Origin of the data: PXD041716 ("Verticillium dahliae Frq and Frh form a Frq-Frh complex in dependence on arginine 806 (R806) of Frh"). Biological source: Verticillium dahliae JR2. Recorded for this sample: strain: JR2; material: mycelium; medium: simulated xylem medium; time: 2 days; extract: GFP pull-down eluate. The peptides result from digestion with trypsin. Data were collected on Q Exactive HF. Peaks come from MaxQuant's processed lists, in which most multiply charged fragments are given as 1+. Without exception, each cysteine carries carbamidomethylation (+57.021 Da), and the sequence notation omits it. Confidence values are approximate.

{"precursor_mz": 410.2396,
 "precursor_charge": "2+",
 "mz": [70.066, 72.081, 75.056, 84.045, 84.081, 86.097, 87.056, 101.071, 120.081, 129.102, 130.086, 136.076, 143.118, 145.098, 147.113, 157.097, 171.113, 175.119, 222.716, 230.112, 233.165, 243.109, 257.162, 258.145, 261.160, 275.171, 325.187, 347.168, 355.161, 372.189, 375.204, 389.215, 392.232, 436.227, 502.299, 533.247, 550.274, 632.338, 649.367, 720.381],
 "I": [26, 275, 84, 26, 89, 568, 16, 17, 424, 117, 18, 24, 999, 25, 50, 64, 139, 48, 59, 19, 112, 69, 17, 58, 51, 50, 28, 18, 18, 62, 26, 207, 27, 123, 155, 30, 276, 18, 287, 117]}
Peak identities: 143.12 -> a2, 86.10 -> immonium L/I, 120.08 -> immonium F, 649.37 -> y5, 389.22 -> y3, 502.30 -> y4, 171.11 -> b2, 129.10 -> y1-H2O, 233.17 -> internal-IF-CO, 84.08 -> immonium K-NH3, 243.11 -> internal-NQ, 372.19 -> y3-NH3, 258.15 -> y2-NH3, 261.16 -> internal-IF, 147.11 -> y1, 275.17 -> y2, 325.19 -> y5^2+, 375.20 -> internal-FLN, 84.05 -> immonium Q-NH3, 632.34 -> y5-NH3, 130.09 -> y1-NH3, 101.07 -> immonium Q, 257.16 -> y2-H2O, 87.06 -> immonium N
Ranked matches:
#1 GIFLNQK	secure, 99%
PTMs: none
Molecular formula: C38H62N10O10
Calculated mass: 818.4650 Da
Bond coverage: 5 of 6
Protein match: Small ribosomal subunit protein uS17 N-terminal domain-containing protein (BJF96_g4375, A0A2J8F4N5)
Residues: 17-23
Species: Verticillium dahliae
Precursor neutral mass: 818.465 Da
Stretches of unproven order: G1-I2